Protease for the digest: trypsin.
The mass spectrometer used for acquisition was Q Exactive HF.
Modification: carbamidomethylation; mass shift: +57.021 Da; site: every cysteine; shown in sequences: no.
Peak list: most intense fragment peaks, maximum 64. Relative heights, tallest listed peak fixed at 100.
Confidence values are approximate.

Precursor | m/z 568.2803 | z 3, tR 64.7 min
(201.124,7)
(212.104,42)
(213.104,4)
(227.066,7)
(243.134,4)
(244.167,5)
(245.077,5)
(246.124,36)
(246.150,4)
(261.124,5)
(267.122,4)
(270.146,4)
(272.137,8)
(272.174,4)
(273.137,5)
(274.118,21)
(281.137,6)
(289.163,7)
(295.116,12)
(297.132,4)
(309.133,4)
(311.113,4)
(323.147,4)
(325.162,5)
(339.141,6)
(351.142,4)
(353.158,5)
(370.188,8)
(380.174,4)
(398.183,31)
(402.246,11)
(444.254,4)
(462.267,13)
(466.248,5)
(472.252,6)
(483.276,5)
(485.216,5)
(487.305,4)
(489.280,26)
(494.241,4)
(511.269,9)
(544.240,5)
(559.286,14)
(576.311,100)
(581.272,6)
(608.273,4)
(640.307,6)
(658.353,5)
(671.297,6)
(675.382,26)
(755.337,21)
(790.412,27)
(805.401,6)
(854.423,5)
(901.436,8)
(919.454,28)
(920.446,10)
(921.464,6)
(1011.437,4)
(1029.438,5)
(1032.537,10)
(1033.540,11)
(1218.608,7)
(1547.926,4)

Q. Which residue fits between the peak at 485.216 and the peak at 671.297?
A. Delta = 186.081; match: tryptophan (W) (residue mass 186.079).

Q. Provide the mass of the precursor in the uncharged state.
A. 1701.819 Da. Working: subtract the proton mass 1.00728 from the m/z, then multiply by 3.

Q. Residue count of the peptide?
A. 14 amino acid residues.

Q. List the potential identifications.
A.
* SWPNWLEDVSSIRN (confidence 99%)

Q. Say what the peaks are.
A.
* 289.163 = y2
* 402.246 = y3
* 489.280 = y4
* 576.311 = y5
* 675.382 = y6
* 790.412 = y7
* 919.454 = y8
* 1032.537 = y9
* 1218.608 = y10
* 274.118 = b2
* 485.216 = b4
* 671.297 = b5
* 272.137 = y2-NH3
* 472.252 = y4-NH3
* 559.286 = y5-NH3
* 658.353 = y6-NH3
* 901.436 = y8-H2O
* 353.158 = b3-H2O
* 1011.437 = b8-NH3
* 246.124 = a2
* 201.124 = internal SI
* 212.104 = internal PN
* 227.066 = internal ED-H2O
* 243.134 = internal LE
* 245.077 = internal ED
* 398.183 = internal WPN
* 511.269 = internal PNWL
* 544.240 = internal WLED
* 640.307 = internal PNWLE
* 755.337 = internal PNWLED
* 1033.540 = y9 M+1

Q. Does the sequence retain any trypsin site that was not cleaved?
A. It contains 1, located after R13.

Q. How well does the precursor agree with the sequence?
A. We calculate m/z 568.2776, so the error is +4.7 ppm.

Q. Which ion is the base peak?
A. m/z 576.311 is labelled y5, which refers to the last 5 residues (SSIRN), charge 1+.